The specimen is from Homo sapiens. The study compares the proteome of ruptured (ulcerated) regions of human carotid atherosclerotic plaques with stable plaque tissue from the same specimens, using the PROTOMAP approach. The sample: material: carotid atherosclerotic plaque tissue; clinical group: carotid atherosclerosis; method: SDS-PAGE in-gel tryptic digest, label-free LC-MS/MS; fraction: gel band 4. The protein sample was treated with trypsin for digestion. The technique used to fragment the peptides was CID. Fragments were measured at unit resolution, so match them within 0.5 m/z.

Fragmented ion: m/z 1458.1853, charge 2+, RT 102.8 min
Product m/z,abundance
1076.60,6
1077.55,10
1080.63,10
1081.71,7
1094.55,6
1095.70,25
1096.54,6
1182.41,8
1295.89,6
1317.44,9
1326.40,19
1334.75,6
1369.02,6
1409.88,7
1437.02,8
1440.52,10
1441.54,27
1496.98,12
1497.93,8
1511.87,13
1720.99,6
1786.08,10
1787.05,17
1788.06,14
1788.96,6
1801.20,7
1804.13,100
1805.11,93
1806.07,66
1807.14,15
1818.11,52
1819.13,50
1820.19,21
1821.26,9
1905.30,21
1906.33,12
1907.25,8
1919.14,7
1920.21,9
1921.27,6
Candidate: no reliable match